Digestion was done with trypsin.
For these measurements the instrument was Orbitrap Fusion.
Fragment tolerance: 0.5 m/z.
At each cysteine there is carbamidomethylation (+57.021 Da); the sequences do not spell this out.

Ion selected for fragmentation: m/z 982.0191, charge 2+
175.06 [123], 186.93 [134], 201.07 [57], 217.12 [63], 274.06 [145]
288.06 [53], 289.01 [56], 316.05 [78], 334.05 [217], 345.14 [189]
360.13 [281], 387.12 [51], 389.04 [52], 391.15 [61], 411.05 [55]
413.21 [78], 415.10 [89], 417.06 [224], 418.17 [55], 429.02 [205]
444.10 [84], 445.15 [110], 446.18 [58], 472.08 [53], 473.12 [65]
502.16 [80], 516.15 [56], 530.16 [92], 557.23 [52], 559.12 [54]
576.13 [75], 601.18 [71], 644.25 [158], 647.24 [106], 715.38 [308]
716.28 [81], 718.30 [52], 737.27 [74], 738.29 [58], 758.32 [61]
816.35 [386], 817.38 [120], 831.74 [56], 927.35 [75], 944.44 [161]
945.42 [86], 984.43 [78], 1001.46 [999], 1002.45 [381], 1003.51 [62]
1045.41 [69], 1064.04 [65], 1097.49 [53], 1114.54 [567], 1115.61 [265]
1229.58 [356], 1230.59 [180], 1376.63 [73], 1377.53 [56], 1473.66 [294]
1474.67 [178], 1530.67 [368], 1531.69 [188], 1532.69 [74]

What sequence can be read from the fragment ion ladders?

Precursor record: m/z 982.0191 | charge 2+ | neutral mass 1962.024 Da.

y series, read from the C-terminus, starting from water plus a proton (19.018):
y1 175.06: +156.04 = R
y2 274.06: +99.00 = V
y3 345.14: +71.08 = A
y4 444.10: +98.96 = V
y5 557.23: +113.13 = L/I
y6 644.25: +87.02 = S
y7 715.38: +71.13 = A
y8 816.35: +100.97 = T
y9 944.44: +128.09 = K/Q
y10 1001.46: +57.02 = G
y11 1114.54: +113.08 = L/I
y12 1229.58: +115.04 = D
y13 1376.63: +147.05 = F
y14 1473.66: +97.03 = P
y15 1530.67: +57.01 = G
What is left from the last y ion to MH+: 432.36 = a gap (residues unknown)

Reading the b ions from the N-terminus, with a proton (1.007) as the start:
b? 186.93: +185.92 = possibly W, or A + D, or E + G, or S + V (order not shown)
b? 334.05: +147.12 = F

From b 334.05, y 1530.67 and the neutral mass: 99.32 = V

Together the steps give [gap 185.92]FVGPFDLG(K/Q)TASLVAVR, with each open stretch written as its mass. I and L are not distinguished.

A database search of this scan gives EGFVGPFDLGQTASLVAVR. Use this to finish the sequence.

EG weighs 186.064, for the gap of 185.92.
Whole peptide: calculated 1962.021 Da, measured 1962.024.

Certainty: 0.99
Fragment annotation: 175.06 -> y1; 186.93 -> b2; 274.06 -> y2; 316.05 -> b3-18; 334.05 -> b3; 345.14 -> y3; 415.10 -> b4-18; 444.10 -> y4; 472.08 -> b5-18; 557.23 -> y5; 559.12 -> a6; 644.25 -> y6; 715.38 -> y7; 737.27 -> y14^2; 816.35 -> y8; 817.38 -> y8+i; 927.35 -> y9-17; 944.44 -> y9; 945.42 -> y9+i; 984.43 -> y10-17; 1001.46 -> y10; 1002.45 -> y10+i; 1097.49 -> y11-17; 1114.54 -> y11; 1115.61 -> y11+i; 1229.58 -> y12; 1230.59 -> y12+i; 1376.63 -> y13; 1377.53 -> y13+i; 1473.66 -> y14; 1474.67 -> y14+i; 1530.67 -> y15; 1531.69 -> y15+i